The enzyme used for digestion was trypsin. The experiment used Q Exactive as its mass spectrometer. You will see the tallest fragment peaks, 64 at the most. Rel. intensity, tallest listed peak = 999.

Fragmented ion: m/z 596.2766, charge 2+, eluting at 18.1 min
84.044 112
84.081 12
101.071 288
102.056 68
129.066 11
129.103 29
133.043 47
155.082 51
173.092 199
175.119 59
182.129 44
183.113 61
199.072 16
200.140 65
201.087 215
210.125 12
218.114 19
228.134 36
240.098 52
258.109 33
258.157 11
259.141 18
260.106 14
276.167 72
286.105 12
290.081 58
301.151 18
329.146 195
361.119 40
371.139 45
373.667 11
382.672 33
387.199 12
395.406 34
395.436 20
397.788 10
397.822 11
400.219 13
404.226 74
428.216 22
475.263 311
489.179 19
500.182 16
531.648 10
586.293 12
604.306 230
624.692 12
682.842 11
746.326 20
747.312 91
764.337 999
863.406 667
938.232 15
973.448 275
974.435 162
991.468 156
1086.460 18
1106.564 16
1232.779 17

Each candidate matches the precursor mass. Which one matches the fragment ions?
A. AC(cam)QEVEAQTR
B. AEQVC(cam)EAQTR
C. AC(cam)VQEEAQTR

AEQVC(cam)EAQTR, candidate B. Matches among the b and y ions: 6 for A, 12 for B and 5 for C.

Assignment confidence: confident
Explained peaks: 764.34 y6, 863.41 y7, 475.26 y4, 101.07 immonium Q, 973.45 y8-H2O, 604.31 y5, 201.09 b2, 173.09 a2, 329.15 b3, 974.44 y8-NH3, 991.47 y8, 84.04 immonium E-H2O, 747.31 y6-NH3, 404.23 y3, 276.17 y2, 102.06 immonium E, 200.14 internal-QV-CO, 175.12 y1, 290.08 internal-C(cam)E, 240.10 internal-EQ-H2O, 133.04 immonium C(cam), 361.12 internal-C(cam)EA, 228.13 internal-QV, 382.67 y6^2+, 258.11 internal-EQ, 428.22 b4, 746.33 y6-H2O, 489.18 internal-C(cam)EAQ, 301.15 a3, 259.14 y2-NH3, 260.11 internal-VC(cam), 400.22 a4, 387.20 y3-NH3, 586.29 y5-H2O, 258.16 y2-H2O, 373.67 y6-H2O^2+